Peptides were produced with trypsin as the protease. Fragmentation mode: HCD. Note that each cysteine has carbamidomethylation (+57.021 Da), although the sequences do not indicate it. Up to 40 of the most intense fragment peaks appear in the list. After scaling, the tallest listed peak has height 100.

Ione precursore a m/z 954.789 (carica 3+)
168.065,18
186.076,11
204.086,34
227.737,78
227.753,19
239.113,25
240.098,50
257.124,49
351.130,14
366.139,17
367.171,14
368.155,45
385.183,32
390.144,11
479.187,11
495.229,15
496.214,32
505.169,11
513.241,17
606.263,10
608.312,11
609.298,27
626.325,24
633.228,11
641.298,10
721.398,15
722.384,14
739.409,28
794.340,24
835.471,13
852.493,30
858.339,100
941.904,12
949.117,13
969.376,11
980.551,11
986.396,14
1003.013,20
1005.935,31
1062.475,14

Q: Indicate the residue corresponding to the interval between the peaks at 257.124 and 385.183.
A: Between the peaks lies a gap of 128.059, matching glutamine (Q), for which the residue mass is 128.059.

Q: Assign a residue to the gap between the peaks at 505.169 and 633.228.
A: The gap equals 128.059 and corresponds to glutamine (Q), which has a residue mass of 128.059.

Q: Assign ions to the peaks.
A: 390.144 (y3 +HM[+15.9949]S) | 505.169 (y4 +N[+0.9840]) | 633.228 (y5 +Q) | 858.339 (y7 +PQ) | 986.396 (y8 +Q) | 941.904 (y15++) | 1005.935 (y16++ +Q) | 1062.475 (y17++ +I) | 257.124 (b2 +QQ) | 385.183 (b3 +Q) | 513.241 (b4 +Q) | 626.325 (b5 +L) | 739.409 (b6 +L) | 852.493 (b7 +I) | 980.551 (b8 +Q) | 794.340 (y7-CH4SO) | 969.376 (y8-NH3) | 239.113 (b2-H2O) | 240.098 (b2-NH3) | 367.171 (b3-H2O) | 368.155 (b3-NH3) | 495.229 (b4-H2O) | 496.214 (b4-NH3) | 608.312 (b5-H2O) | 609.298 (b5-NH3) | 721.398 (b6-H2O) | 722.384 (b6-NH3) | 835.471 (b7-NH3) | 949.117 (p-NH3+++) | 606.263 (internal-PQQN[+0.9840]H)

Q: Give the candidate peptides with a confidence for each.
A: QQQQLLIQQQQQQQQQPQQN[+0.9840]HM[+15.9949]S [0.95]

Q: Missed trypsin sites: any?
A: None.

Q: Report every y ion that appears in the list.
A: y3, y4, y5, y7, y8, y15, y16 and y17.

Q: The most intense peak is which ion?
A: Peak m/z 858.339 -> y7: the last 7 residues (PQQNHMS), charge 1+.

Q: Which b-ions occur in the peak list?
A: b2, b3, b4, b5, b6, b7 and b8.